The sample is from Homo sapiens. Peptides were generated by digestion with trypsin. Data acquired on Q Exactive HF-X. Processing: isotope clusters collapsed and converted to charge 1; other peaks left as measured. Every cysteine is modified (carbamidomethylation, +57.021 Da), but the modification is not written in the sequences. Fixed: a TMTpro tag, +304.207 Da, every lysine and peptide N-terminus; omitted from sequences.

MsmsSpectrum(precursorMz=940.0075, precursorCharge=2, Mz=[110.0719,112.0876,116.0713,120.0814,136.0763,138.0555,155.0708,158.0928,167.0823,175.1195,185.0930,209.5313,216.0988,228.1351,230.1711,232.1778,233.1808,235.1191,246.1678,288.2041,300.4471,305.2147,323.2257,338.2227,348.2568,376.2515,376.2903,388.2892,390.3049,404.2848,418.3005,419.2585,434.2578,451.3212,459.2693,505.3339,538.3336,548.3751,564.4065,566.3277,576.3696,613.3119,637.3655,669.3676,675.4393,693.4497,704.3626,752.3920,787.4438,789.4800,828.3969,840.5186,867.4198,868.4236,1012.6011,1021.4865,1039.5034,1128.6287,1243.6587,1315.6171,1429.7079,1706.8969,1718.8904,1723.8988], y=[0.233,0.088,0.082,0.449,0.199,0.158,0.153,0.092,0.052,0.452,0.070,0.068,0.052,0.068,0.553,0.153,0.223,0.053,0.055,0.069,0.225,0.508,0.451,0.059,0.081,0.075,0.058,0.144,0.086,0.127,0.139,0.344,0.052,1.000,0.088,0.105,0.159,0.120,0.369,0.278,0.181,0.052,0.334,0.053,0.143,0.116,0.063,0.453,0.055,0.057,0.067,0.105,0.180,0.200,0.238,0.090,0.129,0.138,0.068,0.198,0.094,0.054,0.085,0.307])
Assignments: 451.3212 y1, 564.4065 y2, 693.4497 y3, 840.5186 y4, 1012.6011 y6, 419.2585 b1, 566.3277 b2, 637.3655 b3, 752.3920 b4, 867.4198 b5, 1039.5034 b7, 1315.6171 b9, 675.4393 y3-H2O, 1021.4865 b7-H2O, 538.3336 a2, 120.0814 F immonium, 305.2147 intact tag, 868.4236 b5+i
Top hit: NFAN(+0.98)DATFEIK 99%
Formula: C73[13C]14H133N15[15N]4O26 | Precursor mass error: -0.8 ppm | Explained intensity: 47% | Bonds covered: 9 of 10 | Protein: Pyruvate dehydrogenase E1 component subunit alpha, somatic form, mitochondrial (PDHA1, P08559)